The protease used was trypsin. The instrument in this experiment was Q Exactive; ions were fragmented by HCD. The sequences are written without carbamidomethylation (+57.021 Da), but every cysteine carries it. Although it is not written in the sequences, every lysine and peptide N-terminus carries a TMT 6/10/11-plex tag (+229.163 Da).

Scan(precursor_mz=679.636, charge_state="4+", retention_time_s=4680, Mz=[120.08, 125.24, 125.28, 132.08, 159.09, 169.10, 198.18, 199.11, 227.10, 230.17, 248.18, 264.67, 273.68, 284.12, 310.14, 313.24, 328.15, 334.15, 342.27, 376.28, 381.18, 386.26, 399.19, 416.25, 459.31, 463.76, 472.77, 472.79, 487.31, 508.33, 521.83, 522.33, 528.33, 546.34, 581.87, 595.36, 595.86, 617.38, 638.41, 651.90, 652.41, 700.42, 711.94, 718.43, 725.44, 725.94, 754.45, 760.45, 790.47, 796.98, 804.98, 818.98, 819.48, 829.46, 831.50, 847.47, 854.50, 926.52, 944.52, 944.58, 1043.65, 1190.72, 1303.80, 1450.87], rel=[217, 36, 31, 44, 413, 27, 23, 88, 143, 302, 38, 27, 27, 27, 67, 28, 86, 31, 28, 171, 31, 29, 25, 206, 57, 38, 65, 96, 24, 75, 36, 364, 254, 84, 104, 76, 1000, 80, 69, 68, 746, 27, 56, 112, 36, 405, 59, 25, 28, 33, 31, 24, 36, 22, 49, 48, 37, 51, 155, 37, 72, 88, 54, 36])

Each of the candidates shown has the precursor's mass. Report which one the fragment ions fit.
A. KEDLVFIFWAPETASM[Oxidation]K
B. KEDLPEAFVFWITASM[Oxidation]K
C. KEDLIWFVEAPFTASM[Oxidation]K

The answer is KEDLVFIFWAPETASM[Oxidation]K, option A.

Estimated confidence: fairly confident, 90%
What each peak is: immonium F (120.08), immonium W (159.09), int. AP (169.10), int. PE-CO (199.11), int. PE (227.10), whole tag (230.17), int. PET-H2O (310.14), int. PET (328.15), int. FW (334.15), y1 (376.28), int. APET (399.19), b3^2+ (416.25), y2-CH4SO (459.31), b4^2+ (472.79), b5^2+ (522.33), y3-CH4SO (546.34), b6^2+ (595.86), y4-CH4SO (617.38), b7^2+ (652.41), y5-CH4SO (718.43), b8^2+ (725.94), b9^2+ (818.98), b9^2+ isotope (819.48), b3 (831.50), y6-CH4SO (847.47), b10^2+ (854.50), y7-CH4SO (944.52), b4 (944.58), b5 (1043.65), b6 (1190.72), b7 (1303.80), b8 (1450.87)